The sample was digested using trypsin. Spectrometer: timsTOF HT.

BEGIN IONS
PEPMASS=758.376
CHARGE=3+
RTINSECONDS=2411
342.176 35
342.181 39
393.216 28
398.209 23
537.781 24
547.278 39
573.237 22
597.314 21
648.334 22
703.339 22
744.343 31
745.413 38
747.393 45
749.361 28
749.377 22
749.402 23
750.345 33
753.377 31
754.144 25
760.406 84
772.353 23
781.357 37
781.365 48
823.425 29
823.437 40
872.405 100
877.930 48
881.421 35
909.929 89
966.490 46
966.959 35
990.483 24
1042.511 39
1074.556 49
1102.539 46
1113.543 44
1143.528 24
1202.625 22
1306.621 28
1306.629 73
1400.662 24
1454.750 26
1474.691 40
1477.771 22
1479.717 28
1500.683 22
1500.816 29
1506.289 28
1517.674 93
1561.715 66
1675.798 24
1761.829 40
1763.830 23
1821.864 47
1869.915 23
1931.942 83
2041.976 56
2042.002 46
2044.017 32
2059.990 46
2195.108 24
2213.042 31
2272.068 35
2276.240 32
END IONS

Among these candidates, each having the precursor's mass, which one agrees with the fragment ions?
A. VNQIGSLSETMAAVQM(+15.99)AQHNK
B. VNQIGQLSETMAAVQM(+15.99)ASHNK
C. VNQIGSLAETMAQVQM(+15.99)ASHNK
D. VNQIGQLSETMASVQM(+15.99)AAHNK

A

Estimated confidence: secure, 99%
Annotated peaks: 342.18 b3, 398.21 y3, 597.31 y5, 744.34 y6, 749.36 y14-CH4SO^2, 772.35 y14-H2O^2, 781.36 y14^2, 872.41 y7, 877.93 y17-CH4SO^2, 881.42 y16^2, 909.93 y17^2, 1042.51 y9, 1113.54 y10, 1143.53 b11-NH3, 1474.69 y13, 1561.72 y14, 1761.83 y16, 1931.94 y18, 2041.98 y19-H2O, 2059.99 y19